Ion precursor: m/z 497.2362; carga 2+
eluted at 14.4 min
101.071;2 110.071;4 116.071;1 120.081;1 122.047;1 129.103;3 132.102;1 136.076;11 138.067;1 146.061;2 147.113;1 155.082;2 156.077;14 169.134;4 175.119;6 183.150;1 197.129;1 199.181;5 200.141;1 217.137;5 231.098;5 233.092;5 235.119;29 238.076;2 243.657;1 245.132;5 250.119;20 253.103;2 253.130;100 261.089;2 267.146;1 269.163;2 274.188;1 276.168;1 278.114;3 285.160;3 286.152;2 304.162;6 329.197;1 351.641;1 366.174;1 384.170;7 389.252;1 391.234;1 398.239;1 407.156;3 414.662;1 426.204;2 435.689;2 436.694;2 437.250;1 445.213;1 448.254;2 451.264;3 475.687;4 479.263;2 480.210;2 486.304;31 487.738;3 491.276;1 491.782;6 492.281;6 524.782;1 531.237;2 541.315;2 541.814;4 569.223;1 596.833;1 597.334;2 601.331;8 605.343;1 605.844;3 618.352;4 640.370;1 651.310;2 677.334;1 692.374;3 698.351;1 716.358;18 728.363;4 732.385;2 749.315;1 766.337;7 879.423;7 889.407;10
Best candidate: NYDDPLTR
Probability: 0.50
Could also be: NYDDPITR (0.50)
These differ only by I and L, which have the same mass.
Observed mass: 992.458 Da
Peaks accounted for under the best match: 486.30 -> y(4); 250.12 -> a(2); 716.36 -> y(6); 136.08 -> Y immonium; 601.33 -> y(5); 879.42 -> y(7); 175.12 -> y(1); 278.11 -> b(2); 261.09 -> b(2)-NH3; 389.25 -> y(3); 243.66 -> y(4)^2; 276.17 -> y(2); 698.35 -> y(6)-H2O

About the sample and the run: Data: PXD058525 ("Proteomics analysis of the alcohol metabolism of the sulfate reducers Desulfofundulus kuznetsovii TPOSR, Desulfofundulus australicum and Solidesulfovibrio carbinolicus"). Recorded for this sample: organism: Desulfofundulus kuznetsovii; strain: TPOSR; material: cells; genotype: wild type; treatment: electron donor: butanol; dose: 5 mM; medium: sulfate basal medium with cobalt and vitamin B12; time: mid-exponential phase; setting: 55 °C. Cleavage enzyme: trypsin. MS/MS on Orbitrap Exploris 480, fragmentation by HCD.